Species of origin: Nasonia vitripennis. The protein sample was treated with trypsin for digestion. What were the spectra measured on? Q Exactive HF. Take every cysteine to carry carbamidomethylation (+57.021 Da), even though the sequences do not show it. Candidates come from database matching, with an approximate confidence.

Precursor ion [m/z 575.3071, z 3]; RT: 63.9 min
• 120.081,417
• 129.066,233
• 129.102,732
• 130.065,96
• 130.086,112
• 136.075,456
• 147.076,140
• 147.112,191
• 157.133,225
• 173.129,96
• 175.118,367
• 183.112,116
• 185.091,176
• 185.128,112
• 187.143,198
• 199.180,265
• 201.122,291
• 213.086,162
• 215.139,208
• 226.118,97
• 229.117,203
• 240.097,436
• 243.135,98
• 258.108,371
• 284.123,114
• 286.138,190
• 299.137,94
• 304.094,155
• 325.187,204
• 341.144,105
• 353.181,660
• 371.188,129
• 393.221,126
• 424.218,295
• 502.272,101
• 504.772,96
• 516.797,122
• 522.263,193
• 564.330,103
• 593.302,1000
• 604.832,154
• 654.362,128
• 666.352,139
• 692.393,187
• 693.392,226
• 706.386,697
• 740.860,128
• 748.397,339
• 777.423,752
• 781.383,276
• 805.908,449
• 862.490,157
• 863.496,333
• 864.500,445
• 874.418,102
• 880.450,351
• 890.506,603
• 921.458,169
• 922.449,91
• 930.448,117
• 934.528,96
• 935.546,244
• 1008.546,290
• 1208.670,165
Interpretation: IDGMVSLKVDNLTYR - 99%
Modified residues: none
Monoisotopic mass: 1722.8975 Da
Mass error: +1.2 ppm
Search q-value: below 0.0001
Source protein: Serine/arginine-rich splicing factor 2 (A0A7M7PZR9)
Organism: Nasonia vitripennis
Measured neutral mass: 1722.899 Da
Peak identities:
| m/z | ion |
|---|---|
| 136.075 | imm. Y |
| 175.118 | y1+ |
| 201.122 | a2+ |
| 229.117 | b2+ |
| 286.138 | b3+ |
| 304.094 | int. DGM |
| 504.772 | y8++ |
| 604.832 | y10++ |
| 654.362 | y11++ |
| 666.352 | y5+ |
| 748.397 | y13++ |
| 781.383 | y6+ |
| 805.908 | y14++ |
| 880.450 | y7+ |
| 1008.546 | y8+ |
| 1208.670 | y10+ |
Probable co-eluting peptide: EQLAIAEFAR, charge 2, m/z 574.31; its peaks: b2+ 258.108, b3+ 371.188, y3+ 393.221, y4+ 522.263, y5+ 593.302, y6+ 706.386, y7+ 777.423, y8+ 890.506